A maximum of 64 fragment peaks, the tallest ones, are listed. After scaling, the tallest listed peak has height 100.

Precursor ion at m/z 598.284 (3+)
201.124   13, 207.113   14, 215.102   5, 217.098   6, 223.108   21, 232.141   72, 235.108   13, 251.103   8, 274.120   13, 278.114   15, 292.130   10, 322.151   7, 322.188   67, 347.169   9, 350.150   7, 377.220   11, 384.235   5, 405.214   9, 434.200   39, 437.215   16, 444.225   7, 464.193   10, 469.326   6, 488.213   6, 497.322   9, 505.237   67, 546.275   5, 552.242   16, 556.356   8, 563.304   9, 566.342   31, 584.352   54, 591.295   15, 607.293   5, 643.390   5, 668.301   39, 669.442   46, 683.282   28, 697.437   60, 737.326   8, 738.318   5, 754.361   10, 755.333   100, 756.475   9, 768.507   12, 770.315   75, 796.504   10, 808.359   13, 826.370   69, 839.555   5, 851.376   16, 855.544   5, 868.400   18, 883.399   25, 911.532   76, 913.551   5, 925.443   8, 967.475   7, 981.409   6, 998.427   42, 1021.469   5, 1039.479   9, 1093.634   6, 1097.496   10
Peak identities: [(232.141, "y2 +GR"), (347.169, "y3 +D"), (434.200, "y4 +S"), (505.237, "y5 +A"), (668.301, "y6 +Y"), (755.333, "y7 +S"), (826.370, "y8 +A"), (925.443, "y9 +V"), (1039.479, "y10 +N"), (235.108, "b2 +FS"), (292.130, "b3 +G"), (405.214, "b4 +L"), (591.295, "b5 +W"), (754.361, "b6 +Y"), (868.400, "b7 +N"), (967.475, "b8 +V"), (488.213, "y5-NH3"), (737.326, "y7-H2O"), (808.359, "y8-H2O"), (217.098, "b2-H2O"), (274.120, "b3-H2O"), (851.376, "b7-NH3"), (207.113, "a2"), (377.220, "a4"), (223.108, "int SY-CO"), (251.103, "int SY"), (278.114, "int YN"), (350.150, "int WY"), (444.225, "int SGLW"), (464.193, "int WYN")]
Peptide candidates:
1) FSGLWYNVASYASDGR, 99%
Monoisotopic mass: 1791.8216 Da
Share of listed intensity explained: 49%
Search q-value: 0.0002
Source protein: Insecticyanin-A-like (LOC113522219, A0ABM3MZ02)
Residues: 37-52
Organism: Galleria mellonella
Precursor neutral mass: 1791.830 Da
Residues the ladder does not order: F1-S2, G15-R16
Apparently also in the isolation window: RLGGISIVDLSMDDFR/3 at m/z 598.65, with y2 322.188, b4 384.235, y3 437.215, b5 497.322, y4 552.242, b6 584.352, y5 683.282, b7 697.437, y6 770.315, b8 796.504, y7 883.399, b9 911.532, y8 998.427, y9 1097.496

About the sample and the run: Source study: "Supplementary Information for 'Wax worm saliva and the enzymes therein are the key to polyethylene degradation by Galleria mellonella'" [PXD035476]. Origin (species): Galleria mellonella. Experimental condition: material: saliva; time: larva; medium: beeswax. Peptides were produced with trypsin as the protease. Mass spectrometer: Q Exactive HF.